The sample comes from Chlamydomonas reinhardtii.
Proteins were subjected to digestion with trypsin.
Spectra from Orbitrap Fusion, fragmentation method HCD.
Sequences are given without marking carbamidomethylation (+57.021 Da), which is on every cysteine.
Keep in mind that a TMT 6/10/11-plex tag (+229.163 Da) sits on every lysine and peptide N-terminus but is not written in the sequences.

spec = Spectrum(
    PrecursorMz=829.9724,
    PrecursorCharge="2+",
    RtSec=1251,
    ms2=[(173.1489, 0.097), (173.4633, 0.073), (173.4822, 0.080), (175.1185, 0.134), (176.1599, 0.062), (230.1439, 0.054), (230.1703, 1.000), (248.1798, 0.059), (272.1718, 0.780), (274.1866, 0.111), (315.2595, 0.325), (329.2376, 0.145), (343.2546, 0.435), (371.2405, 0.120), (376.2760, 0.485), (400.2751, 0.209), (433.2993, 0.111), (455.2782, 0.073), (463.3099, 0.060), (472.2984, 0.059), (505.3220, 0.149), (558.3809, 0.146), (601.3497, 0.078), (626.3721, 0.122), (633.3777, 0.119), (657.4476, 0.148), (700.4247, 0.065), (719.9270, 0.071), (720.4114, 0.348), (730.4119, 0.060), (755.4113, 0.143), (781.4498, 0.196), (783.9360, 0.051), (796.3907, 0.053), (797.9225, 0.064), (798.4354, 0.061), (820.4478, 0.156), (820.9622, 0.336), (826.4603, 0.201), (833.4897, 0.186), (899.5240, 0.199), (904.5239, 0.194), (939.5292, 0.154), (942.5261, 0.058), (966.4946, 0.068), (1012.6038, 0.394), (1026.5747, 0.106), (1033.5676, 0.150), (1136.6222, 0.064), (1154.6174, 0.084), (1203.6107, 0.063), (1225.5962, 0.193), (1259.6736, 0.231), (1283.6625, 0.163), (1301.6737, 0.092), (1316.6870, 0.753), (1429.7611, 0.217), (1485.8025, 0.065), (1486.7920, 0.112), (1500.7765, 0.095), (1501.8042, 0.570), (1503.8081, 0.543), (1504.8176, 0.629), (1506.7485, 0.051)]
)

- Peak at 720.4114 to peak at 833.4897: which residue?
  gap=113.0783; residue=leucine or isoleucine (L/I); residue mass=113.0841

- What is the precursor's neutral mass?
  Multiplying (m/z − 1.00728) by 2 gives a neutral mass of 1657.930 Da.

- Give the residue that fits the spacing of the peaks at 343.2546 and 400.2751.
  Here the gap is 57.0205, a match for glycine (G) with its residue mass of 57.0215.

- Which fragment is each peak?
  230.1703 -> intact tag, 315.2595 -> a1+, 343.2546 -> b1+, 376.2760 -> y1+, 400.2751 -> b2+, 505.3220 -> y2+, 626.3721 -> b4+, 633.3777 -> y3+, 720.4114 -> y4+, 755.4113 -> b5+, 820.9622 -> parent-H2O++, 826.4603 -> b6+, 833.4897 -> y5+, 904.5239 -> y6+, 939.5292 -> b7+, 1026.5747 -> b8+, 1033.5676 -> y7+, 1136.6222 -> b9-H2O+, 1154.6174 -> b9+, 1259.6736 -> y9+, 1283.6625 -> b10+, 1316.6870 -> y10+

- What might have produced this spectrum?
  IGPEEALSQEK
How sure: 99%
Other contenders: nothing close

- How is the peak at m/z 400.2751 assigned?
  The peak at m/z 400.2751 comes from b2+, that is, the first 2 residues (IG), charge 1+.

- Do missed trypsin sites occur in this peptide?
  No site was missed.

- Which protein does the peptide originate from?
  alcohol dehydrogenase (adhE, Q1RS84), residues 403 to 413 (shared; other genes: 2).

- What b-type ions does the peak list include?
  b1, b2, b4, b5, b6, b7, b8, b9 and b10.